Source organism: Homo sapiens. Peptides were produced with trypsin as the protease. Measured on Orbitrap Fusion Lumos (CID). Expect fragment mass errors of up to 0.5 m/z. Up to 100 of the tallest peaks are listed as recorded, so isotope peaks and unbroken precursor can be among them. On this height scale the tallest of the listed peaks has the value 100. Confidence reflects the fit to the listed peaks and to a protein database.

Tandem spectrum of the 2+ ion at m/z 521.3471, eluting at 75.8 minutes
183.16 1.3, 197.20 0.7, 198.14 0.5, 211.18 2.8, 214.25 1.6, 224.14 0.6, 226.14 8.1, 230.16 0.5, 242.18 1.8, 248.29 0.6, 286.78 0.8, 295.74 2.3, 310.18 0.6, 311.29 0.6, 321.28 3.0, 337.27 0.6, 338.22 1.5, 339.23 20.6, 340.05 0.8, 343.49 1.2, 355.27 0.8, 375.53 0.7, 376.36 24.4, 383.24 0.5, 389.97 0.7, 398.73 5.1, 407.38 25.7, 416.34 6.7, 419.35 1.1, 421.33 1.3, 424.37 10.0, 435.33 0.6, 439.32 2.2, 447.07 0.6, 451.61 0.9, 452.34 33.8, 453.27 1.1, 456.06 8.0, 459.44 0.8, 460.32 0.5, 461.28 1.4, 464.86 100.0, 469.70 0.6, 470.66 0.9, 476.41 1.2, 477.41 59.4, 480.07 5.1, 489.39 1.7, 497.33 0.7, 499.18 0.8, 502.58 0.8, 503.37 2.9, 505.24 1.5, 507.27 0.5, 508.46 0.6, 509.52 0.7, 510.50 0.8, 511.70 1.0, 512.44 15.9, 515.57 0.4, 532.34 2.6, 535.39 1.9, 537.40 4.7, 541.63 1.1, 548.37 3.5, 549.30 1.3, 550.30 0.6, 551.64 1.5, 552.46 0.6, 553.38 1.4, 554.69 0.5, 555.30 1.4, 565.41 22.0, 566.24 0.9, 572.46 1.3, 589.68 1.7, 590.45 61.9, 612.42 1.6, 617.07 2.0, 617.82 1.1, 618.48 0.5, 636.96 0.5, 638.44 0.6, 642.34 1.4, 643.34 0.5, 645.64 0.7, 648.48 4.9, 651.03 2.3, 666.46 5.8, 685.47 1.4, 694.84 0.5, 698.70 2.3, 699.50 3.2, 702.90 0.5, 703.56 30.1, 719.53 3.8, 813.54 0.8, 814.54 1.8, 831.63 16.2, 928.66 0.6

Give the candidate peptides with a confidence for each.
IPQILTK(tmt), secure, 99%

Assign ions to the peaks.
| m/z | ion |
|---|---|
| 211.18 | b2 |
| 321.28 | b3-H2O |
| 339.23 | b3 |
| 376.36 | y1 |
| 407.38 | y5-H2O++ |
| 416.34 | y5++ |
| 424.37 | a4 |
| 452.34 | b4 |
| 453.27 | b4 isotope |
| 456.06 | y6-H2O++ |
| 464.86 | y6++ |
| 477.41 | y2 |
| 512.44 | prec-H2O++ |
| 537.40 | a5 |
| 548.37 | b5-NH3 |
| 549.30 | b5-NH3 isotope |
| 565.41 | b5 |
| 566.24 | b5 isotope |
| 590.45 | y3 |
| 648.48 | b6-H2O |
| 666.46 | b6 |
| 703.56 | y4 |
| 831.63 | y5 |

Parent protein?
Damage-control phosphatase ARMT1 (ARMT1, Q9H993), residues 25 to 31.

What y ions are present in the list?
y1, y2, y3, y4, y5 and y6.